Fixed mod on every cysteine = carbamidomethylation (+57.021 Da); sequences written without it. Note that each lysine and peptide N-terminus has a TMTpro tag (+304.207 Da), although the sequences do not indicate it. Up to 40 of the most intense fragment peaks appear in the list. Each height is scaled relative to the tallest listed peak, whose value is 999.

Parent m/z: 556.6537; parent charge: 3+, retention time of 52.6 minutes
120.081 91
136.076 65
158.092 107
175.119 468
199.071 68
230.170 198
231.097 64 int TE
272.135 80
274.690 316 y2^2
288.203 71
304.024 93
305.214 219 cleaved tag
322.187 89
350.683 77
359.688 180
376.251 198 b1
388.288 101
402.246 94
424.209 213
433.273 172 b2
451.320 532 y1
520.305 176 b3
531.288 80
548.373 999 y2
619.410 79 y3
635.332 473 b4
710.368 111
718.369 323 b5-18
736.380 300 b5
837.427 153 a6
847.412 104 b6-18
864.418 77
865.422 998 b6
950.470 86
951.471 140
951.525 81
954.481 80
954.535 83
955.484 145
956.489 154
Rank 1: AGSDTELAAPK (very high)
Chemical formula: C60[13C]14H124N14[15N]4O24 | Error: +0.3 ppm | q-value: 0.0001 | Observed mass: 1666.939 Da

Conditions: The biological source of the sample is Rattus norvegicus. Tissue lysed in RIPA buffer with inhibitors; SP3 digestion with trypsin; TMTpro 16-plex labelling; two fractions; nano-LC (UltiMate 3000, NanoMate ESI) on Q Exactive HF, top-15 data-dependent acquisition. Conditions of this sample: strain: Wistar (RjHan:WI), male; material: liver; fraction: 2. Peptides were generated by digestion with trypsin. The peptide ions were fragmented by HCD; the mass spectrometer was Q Exactive HF.